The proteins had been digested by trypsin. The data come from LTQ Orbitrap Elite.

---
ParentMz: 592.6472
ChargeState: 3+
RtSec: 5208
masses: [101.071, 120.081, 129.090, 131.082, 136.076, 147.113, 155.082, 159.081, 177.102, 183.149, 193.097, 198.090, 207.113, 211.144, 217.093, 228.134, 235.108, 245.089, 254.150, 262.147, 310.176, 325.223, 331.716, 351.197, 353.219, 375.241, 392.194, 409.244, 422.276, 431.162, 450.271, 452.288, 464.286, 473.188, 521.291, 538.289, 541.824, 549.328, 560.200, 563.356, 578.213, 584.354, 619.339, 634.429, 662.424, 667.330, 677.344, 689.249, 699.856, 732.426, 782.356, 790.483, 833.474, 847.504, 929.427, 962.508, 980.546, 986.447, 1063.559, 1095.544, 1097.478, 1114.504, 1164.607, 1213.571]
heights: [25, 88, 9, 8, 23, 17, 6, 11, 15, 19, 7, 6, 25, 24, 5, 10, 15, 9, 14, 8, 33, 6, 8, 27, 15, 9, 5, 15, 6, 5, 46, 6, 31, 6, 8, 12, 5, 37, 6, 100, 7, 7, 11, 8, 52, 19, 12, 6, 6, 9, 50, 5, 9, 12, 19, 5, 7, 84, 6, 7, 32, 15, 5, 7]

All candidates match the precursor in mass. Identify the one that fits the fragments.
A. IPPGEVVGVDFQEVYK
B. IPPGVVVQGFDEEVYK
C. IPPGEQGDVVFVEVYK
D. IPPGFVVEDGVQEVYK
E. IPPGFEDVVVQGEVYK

Option B.

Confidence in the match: 99%
Ions assigned:
y1	147.113
y2	310.176
y3	409.244
y4	538.289
y5	667.330
y6	782.356
y7	929.427
y8	986.447
y9	1114.504
y10	1213.571
b2	211.144
b5	464.286
b6	563.356
b7	662.424
b8	790.483
b9	847.504
y9-NH3	1097.478
a2	183.149
a7	634.429
PG internal	155.082
VQ internal	228.134
PGV internal	254.150
PGVV internal	353.219
PPGVV internal	450.271
PGVVV internal	452.288
DEEV internal	473.188
immonium Q	101.071
immonium F	120.081
immonium Y	136.076